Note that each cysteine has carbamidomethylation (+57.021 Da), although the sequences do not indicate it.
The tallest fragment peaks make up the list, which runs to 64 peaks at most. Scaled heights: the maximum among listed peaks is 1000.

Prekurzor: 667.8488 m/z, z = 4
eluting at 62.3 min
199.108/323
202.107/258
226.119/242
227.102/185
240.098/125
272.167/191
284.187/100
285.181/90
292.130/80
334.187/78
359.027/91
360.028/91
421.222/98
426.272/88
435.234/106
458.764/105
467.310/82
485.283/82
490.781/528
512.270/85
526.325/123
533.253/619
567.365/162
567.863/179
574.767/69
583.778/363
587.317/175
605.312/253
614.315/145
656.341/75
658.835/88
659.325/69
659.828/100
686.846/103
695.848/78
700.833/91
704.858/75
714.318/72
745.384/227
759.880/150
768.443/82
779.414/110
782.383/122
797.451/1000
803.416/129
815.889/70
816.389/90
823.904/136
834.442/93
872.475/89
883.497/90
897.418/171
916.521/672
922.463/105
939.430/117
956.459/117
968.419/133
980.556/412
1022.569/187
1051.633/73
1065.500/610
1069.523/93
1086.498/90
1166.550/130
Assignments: no ion series assigned
Best candidate: unassigned

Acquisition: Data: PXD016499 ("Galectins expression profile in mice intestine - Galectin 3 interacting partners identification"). Sampled organism(s): Mus musculus. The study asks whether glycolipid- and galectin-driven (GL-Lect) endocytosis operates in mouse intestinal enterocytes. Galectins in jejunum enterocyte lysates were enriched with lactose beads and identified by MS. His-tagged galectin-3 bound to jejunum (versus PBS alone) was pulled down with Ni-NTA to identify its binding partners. Digested with trypsin. Fragment ions were generated by HCD.